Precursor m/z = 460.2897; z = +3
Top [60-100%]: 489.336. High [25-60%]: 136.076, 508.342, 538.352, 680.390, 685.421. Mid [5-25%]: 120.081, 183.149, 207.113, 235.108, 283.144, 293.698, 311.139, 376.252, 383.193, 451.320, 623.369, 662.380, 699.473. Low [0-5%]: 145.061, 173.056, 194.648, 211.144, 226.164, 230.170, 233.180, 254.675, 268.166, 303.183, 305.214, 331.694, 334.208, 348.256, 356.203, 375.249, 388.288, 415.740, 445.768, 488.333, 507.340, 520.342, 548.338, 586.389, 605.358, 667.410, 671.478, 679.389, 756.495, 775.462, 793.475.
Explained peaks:
| m/z | ion |
|---|---|
| 451.32 | y1 |
| 226.16 | y1++ |
| 508.34 | y2 |
| 254.68 | y2++ |
| 793.48 | y5 |
| 445.77 | y6++ |
| 489.34 | b2 |
| 586.39 | b3 |
| 775.46 | y5-H2O |
| 383.19 | int(PSTP) |
| 305.21 | intact tag |
Suggested sequence: (tmtpro)-LAPSTPGK(tmtpro)
P(correct): 80%
Precursor neutral mass: 1377.847 Da

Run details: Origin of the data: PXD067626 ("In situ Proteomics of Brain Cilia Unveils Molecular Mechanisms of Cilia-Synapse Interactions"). The sample is from Mus musculus. The proteins were cleaved with trypsin. Which fragmentation method? HCD.